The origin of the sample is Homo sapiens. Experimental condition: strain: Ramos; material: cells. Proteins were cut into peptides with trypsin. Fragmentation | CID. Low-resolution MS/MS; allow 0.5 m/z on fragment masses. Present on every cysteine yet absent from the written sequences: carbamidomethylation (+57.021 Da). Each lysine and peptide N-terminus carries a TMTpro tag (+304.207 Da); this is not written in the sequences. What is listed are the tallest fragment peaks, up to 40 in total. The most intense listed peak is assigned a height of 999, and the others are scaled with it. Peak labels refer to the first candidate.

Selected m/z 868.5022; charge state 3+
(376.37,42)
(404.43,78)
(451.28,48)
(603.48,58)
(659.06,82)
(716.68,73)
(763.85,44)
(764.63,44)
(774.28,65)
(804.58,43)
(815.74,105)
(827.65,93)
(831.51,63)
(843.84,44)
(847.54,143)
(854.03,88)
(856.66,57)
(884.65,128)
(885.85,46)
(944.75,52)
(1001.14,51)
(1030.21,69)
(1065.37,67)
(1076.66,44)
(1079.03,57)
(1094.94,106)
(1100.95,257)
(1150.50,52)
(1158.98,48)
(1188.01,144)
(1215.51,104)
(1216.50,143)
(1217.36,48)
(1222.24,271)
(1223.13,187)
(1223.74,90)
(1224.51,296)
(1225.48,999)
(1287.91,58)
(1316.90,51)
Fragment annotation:
827.65,y(7)
884.65,y(8)
1316.90,y(9)
659.06,y(9)++
774.28,y(11)++
944.75,y(14)++
1001.14,y(15)++
1065.37,y(17)++
1100.95,y(18)++
404.43,b(1)
603.48,b(4)
716.68,b(5)
815.74,b(6)
1287.91,b(10)
1030.21,b(15)++
1094.94,b(16)++
1215.51,b(18)++
376.37,a(1)
Interpretation: VAGALVQNTEKGPNAEQLR [0.99]
PTMs: only the fixed ones | Formula: C100[13C]14H193N29[15N]4O35 | Precursor error: +6.1 ppm | Matched intensity: 34% | Taxon: Homo sapiens | Observed mass: 2602.485 Da | Order taken from the database: G3-A4, Q7-N8, T9-E10, P13-A15, Q17-L18